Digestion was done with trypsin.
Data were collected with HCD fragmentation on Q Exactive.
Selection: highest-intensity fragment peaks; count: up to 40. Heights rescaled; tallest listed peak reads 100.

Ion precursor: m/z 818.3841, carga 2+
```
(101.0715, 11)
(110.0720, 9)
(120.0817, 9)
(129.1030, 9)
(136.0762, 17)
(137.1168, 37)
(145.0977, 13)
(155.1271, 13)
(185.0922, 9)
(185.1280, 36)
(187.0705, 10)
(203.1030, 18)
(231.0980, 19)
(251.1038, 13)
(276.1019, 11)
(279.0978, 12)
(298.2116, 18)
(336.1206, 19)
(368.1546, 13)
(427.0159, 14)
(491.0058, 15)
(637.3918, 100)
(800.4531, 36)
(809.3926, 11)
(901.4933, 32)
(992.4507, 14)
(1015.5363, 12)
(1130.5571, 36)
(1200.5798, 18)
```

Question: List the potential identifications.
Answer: TEM[Oxidation]QDNTYPEILR[Label:13C(6)15N(4)] (firm, 99%)

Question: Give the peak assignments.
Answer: Q immonium 101.0715, Y immonium 136.0762, y1 185.1280, a2 203.1030, b2 231.0980, internal M[Oxidation]Q 276.1019, y2 298.2116, y5 637.3918, y6 800.4531, y7 901.4933, y8 1015.5363, y9 1130.5571

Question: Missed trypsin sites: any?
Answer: It has none.